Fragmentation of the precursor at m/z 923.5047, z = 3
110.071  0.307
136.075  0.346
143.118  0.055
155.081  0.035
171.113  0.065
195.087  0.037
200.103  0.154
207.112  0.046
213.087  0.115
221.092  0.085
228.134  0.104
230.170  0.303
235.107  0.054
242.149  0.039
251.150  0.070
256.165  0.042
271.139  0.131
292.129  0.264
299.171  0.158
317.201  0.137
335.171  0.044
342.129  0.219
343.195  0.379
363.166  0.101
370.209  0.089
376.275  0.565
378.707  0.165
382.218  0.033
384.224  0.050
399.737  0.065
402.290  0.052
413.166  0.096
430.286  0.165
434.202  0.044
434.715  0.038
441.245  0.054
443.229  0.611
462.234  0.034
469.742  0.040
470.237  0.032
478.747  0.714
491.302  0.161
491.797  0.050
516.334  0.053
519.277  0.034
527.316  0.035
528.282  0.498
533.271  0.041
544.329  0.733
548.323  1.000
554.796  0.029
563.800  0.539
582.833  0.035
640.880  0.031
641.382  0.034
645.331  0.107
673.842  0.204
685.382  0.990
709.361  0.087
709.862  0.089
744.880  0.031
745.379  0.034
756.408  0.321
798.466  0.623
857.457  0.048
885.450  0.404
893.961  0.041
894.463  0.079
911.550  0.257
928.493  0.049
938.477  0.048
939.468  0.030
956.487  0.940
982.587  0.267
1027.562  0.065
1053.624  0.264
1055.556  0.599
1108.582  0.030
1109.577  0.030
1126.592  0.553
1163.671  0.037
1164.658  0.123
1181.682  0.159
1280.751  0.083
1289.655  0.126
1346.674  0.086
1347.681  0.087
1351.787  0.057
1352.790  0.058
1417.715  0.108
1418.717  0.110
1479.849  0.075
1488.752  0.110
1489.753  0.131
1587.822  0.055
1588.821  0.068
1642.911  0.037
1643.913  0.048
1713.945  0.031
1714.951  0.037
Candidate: (+229.16)-SINPDEAVAYGAAVQAAILHGDK(+229.16) (almost certain, 99%)
PTMs: a TMT 6/10/11-plex tag on the N-terminus and a TMT 6/10/11-plex tag on K23
Theoretical neutral mass: 2767.4910 Da
Cleavages seen: 22 of 22
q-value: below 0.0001
Precursor neutral mass: 2767.492 Da
Order not shown by the fragments: none
Fragment annotation:
110.071 imm H
136.075 imm Y
143.118 internal AV-28
171.113 internal AV
195.087 internal HG
200.103 internal QA
207.112 internal AY-28
213.087 internal PD
221.092 internal YG
228.134 internal IN
230.170 tag ion
235.107 internal AY
242.149 internal AVA
251.150 internal LH
256.165 internal AAI
271.139 internal QAA
292.129 internal AYG
299.171 internal AVQ
317.201 b1
342.129 internal PDE
343.195 y4^2
363.166 internal AYGA
370.209 internal AAVQ
376.275 y1
384.224 internal QAAI
399.737 y5^2
402.290 a2
413.166 internal PDEA
430.286 b2
491.302 y2
491.797 y7^2
516.334 a3
527.316 y8^2
544.329 b3
548.323 y3
582.833 y9-17^2
640.880 y10^2
641.382 b4
685.382 y4
756.408 b5
798.466 y5
857.457 a6
885.450 b6
911.550 y6
928.493 a7
938.477 b7-18
939.468 b7-17
956.487 b7
982.587 y7
1027.562 a8
1053.624 y8
1055.556 b8
1108.582 b9-18
1109.577 b9-18+i
1126.592 b9
1163.671 y9-18
1164.658 y9-17
1181.682 y9
1280.751 y10
1289.655 b10
1346.674 b11
1347.681 b11+i
1351.787 y11
1352.790 y11+i
1417.715 b12
1418.717 b12+i
1479.849 y13
1488.752 b13
1489.753 b13+i
1587.822 b14
1588.821 b14+i
1642.911 y14
1643.913 y14+i
1713.945 y15
1714.951 y15+i

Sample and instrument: Sample organism: Drosophila melanogaster. Experimental condition: material: embryos; time: 18-24 h after egg laying; extract: anti-HA immunoprecipitation; mixed conditions: BRWD3-HA IP and Oregon-R control IP, 3 replicates each. Peptides were generated by digestion with trypsin. Note that the data were acquired on Orbitrap Fusion with HCD fragmentation.